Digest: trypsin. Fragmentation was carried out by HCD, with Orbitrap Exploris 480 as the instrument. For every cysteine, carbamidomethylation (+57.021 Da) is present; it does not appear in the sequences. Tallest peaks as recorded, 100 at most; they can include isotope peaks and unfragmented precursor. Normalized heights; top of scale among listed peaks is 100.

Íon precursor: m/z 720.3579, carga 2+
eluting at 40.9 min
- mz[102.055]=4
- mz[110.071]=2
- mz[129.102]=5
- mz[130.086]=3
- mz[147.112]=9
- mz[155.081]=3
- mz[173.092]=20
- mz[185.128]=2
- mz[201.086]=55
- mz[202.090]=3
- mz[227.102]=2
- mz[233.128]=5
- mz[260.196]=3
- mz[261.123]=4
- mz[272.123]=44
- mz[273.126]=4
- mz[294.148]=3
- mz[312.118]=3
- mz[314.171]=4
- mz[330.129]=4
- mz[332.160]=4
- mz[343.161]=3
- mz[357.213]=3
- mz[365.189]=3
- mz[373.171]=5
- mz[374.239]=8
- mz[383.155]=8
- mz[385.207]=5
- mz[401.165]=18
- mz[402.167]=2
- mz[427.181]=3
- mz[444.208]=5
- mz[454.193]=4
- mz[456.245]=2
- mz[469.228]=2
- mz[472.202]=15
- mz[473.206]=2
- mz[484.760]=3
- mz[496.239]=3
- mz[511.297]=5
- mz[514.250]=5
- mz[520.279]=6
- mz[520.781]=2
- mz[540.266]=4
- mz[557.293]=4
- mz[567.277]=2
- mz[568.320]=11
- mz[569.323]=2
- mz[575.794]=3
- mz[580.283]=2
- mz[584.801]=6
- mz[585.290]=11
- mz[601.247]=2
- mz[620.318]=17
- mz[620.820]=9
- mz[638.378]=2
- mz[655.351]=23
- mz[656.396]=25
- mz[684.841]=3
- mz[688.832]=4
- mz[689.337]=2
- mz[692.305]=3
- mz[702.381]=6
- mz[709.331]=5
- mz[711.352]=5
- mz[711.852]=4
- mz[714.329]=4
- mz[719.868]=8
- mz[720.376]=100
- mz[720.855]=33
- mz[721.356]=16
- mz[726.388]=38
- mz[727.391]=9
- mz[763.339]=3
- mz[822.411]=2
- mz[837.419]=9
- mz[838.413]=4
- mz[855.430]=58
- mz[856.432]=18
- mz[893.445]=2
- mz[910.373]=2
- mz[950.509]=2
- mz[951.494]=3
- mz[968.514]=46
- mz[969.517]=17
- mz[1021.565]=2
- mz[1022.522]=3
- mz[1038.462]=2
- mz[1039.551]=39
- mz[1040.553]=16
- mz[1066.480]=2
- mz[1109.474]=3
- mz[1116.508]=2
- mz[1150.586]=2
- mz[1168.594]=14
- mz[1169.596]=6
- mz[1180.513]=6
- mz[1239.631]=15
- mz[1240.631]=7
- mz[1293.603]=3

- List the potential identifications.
  AEAEALEASGHNLK
Confidence in the match: high, 99%

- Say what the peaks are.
  147.112 -> y1+, 260.196 -> y2+, 374.239 -> y3+, 511.297 -> y4+, 568.320 -> y5+, 655.351 -> y6+, 726.388 -> y7+, 855.430 -> y8+, 968.514 -> y9+, 484.760 -> y9++, 1039.551 -> y10+, 520.279 -> y10++, 1168.594 -> y11+, 584.801 -> y11++, 1239.631 -> y12+, 620.318 -> y12++, 684.841 -> y13++, 201.086 -> b2+, 272.123 -> b3+, 401.165 -> b4+, 472.202 -> b5+, 585.290 -> b6+, 714.329 -> b7+, 1066.480 -> b11+, 1180.513 -> b12+, 1293.603 -> b13+, 129.102 -> y1-H2O+, 130.086 -> y1-NH3+, 357.213 -> y3-NH3+, 837.419 -> y8-H2O+, 950.509 -> y9-H2O+, 951.494 -> y9-NH3+, 1022.522 -> y10-NH3+, 1150.586 -> y11-H2O+, 575.794 -> y11-H2O++, 383.155 -> b4-H2O+, 454.193 -> b5-H2O+, 567.277 -> b6-H2O+, 173.092 -> a2+, 373.171 -> a4+, 444.208 -> a5+, 557.293 -> a6+, 711.352 -> prec-H2O++, 185.128 -> int AL, 312.118 -> int EAE-H2O, 314.171 -> int EAL, 330.129 -> int EAE, 385.207 -> int AEAL, 102.055 -> immonium E, 110.071 -> immonium H, 202.090 -> b2+ isotope, 273.126 -> b3+ isotope, 402.167 -> b4+ isotope, 473.206 -> b5+ isotope, 520.781 -> y10++ isotope, 569.323 -> y5+ isotope, 620.820 -> y12++ isotope, 711.852 -> prec-H2O++ isotope, 727.391 -> y7+ isotope, 856.432 -> y8+ isotope, 969.517 -> y9+ isotope, 1040.553 -> y10+ isotope, 1169.596 -> y11+ isotope, 1240.631 -> y12+ isotope

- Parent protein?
  Adenylosuccinate synthetase (purA, A0A412Y5X7, Bacteroides intestinalis), residues 81 to 94.

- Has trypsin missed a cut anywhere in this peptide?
  Count: 0.

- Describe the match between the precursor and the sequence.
  The mass error is -2.8 ppm, as the calculated m/z is 720.3599.